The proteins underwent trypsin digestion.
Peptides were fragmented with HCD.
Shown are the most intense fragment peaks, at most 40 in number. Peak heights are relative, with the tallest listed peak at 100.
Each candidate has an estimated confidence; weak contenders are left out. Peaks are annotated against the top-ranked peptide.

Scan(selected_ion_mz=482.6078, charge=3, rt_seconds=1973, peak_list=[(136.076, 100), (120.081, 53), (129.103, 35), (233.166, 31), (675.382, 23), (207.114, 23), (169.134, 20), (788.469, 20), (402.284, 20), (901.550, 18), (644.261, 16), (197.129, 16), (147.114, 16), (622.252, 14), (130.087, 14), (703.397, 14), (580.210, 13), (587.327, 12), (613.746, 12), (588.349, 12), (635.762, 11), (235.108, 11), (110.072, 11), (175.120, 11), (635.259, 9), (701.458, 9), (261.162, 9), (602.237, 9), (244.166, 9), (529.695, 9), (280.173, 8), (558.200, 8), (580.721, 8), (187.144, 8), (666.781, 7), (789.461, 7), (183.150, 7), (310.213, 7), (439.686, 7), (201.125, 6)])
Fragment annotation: 147.114 y1 +K | 402.284 y3 +VR | 588.349 y5 +AD | 675.382 y6 +S | 788.469 y7 +L | 901.550 y8 +L | 235.108 b2 +YA | 129.103 y1-H2O | 130.087 y1-NH3 | 207.114 a2 | 310.213 PVL internal | 136.076 immonium Y
Possible peptides:
- YANPVLLSADVRK (firm)
Modifications: none
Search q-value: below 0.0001